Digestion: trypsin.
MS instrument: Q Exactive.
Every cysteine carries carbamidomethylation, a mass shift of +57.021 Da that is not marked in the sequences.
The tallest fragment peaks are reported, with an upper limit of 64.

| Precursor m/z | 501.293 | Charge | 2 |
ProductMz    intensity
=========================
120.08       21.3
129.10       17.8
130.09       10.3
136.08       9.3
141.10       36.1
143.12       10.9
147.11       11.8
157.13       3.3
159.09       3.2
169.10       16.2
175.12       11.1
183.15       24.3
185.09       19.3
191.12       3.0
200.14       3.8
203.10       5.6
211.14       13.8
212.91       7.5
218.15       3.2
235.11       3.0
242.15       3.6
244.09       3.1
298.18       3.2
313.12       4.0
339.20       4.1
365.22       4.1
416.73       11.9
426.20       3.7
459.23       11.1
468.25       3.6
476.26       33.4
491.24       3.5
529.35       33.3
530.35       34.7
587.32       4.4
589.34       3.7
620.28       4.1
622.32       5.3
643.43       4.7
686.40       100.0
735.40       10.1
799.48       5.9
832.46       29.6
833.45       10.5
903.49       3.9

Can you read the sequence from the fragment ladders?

The precursor ion at m/z 501.293 carries charge 2+, so its neutral mass is 1000.571 Da.

Take water plus a proton (19.018) as the start and read the y series from the C-terminus:
y1 175.12: +156.10 = R
y 476.26: +301.14 = unidentified residues
y 589.34: +113.08 = L/I
y 686.40: +97.06 = P
y 799.48: +113.08 = L/I
Interval from the last y ion to the full peptide (MH+): 202.10 = a gap consistent with T + T

Reading, N- to C-terminus: <202.10>LPL<301.14>R (unresolved stretches are given as masses). Leu and Ile weigh the same, so both are written L.

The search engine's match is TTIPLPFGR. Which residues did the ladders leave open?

- TT: calculated 202.095, observed 202.10
- PFG: calculated 301.143, observed 301.14
Whole peptide: calculated 1000.571 Da, measured 1000.571.

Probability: 99%
Fragment matches: {"y_1 +R": 175.12, "y_4 +PFG": 476.26, "y_5 +L": 589.34, "y_6 +P": 686.40, "y_7 +I": 799.48, "b_2 +TT": 203.10, "y_4-NH3": 459.23, "b_2-H2O": 185.09, "b_3-H2O": 298.18, "imm. F": 120.08}